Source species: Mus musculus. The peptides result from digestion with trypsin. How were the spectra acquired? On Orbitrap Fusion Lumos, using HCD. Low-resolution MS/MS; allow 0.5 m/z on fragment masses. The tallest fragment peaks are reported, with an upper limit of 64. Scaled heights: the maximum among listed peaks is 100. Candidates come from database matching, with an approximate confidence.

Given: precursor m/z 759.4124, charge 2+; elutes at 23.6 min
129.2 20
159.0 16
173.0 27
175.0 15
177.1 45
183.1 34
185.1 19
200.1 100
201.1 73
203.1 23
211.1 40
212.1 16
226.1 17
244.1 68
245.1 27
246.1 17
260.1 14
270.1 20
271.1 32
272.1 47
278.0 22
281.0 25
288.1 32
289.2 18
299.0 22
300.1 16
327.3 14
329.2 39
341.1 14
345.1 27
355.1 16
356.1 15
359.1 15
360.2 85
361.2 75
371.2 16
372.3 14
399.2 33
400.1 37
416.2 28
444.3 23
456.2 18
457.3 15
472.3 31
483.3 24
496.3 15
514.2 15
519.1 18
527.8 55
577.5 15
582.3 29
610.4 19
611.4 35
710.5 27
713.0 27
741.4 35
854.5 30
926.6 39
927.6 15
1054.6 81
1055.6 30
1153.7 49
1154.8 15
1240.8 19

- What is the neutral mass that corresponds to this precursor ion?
  Applying (m/z − 1.00728) × 2 yields 1516.810 Da.

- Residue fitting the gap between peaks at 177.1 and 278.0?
  A residue mass of 101.0, that of threonine (T), matches the observed gap of 100.9.

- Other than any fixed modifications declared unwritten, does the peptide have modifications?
  None.

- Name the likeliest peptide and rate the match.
  VTSGVKPSGLQVSTTG
Match confidence: 0.99

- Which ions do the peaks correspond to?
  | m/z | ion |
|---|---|
| 1054.6 | b11 |
| 527.8 | b11^2 |
| 1153.7 | b12 |
| 177.1 | y2 |
| 926.6 | b10 |
| 183.1 | b2-H2O |
| 288.1 | b3 |
| 1055.6 | b11+i |
| 416.2 | a5 |
| 345.1 | b4 |
| 444.3 | b5 |
| 278.0 | y3 |
| 270.1 | b3-H2O |
| 1240.8 | b13 |
| 1154.8 | b12+i |
| 577.5 | b12^2 |
| 927.6 | b10+i |
| 260.1 | y3-H2O or a3 |